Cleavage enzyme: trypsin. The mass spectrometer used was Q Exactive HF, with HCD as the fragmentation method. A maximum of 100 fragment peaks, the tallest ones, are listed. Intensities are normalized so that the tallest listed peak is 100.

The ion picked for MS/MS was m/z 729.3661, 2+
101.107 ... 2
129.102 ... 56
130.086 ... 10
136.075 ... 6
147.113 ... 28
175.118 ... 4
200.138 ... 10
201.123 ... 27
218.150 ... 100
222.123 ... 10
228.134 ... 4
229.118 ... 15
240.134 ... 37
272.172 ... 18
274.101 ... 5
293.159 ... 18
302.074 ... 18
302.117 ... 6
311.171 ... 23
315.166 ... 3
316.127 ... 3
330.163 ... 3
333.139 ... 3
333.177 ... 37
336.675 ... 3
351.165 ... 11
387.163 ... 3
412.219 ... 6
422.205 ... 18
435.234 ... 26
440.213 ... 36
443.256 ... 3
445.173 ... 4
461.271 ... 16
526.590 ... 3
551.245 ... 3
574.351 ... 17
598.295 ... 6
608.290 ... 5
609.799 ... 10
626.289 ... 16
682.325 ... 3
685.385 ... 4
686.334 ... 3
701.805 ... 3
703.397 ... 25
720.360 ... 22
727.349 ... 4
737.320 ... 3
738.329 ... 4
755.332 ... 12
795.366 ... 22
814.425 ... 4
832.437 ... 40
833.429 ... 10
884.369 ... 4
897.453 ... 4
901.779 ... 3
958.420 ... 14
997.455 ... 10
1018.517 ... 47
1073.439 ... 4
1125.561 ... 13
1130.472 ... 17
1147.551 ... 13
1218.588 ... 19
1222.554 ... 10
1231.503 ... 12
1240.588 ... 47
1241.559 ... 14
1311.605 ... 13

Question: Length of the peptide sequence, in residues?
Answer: 12 residues in total.

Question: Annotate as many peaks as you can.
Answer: 101.107 imm. K; 129.102 y1-H2O; 130.086 y1-NH3; 147.113 y1; 200.138 y2-H2O; 201.123 y2-NH3; 218.150 y2; 222.123 b2-H2O; 240.134 b2; 293.159 b3-H2O; 311.171 b3; 315.166 y3-H2O; 316.127 EW internal; 333.177 y3; 387.163 AEW internal; 412.219 a4; 422.205 b4-H2O; 440.213 b4; 443.256 y4-H2O; 445.173 EWE internal; 461.271 y4; 574.351 y5; 598.295 a5; 608.290 b5-H2O; 609.799 y10²⁺; 626.289 b5; 685.385 y6-H2O; 703.397 y6; 720.360 precursor-H2O²⁺; 737.320 b6-H2O; 755.332 b6; 814.425 y7-H2O; 832.437 y7; 884.369 b7; 997.455 b8; 1018.517 y8; 1125.561 b9; 1147.551 y9; 1218.588 y10; 1222.554 b10-H2O; 1240.588 b10; 1311.605 b11

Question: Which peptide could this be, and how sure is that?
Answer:
1) [-17.0265]-QKAEWEELKDAK	0.99
Probable second peptide in the scan: DLTGDYGSTDPYR (2+), giving 175.118 y1; 229.118 b2; 330.163 b3; 435.234 y3; 795.366 y7; 958.420 y8; 1130.472 y10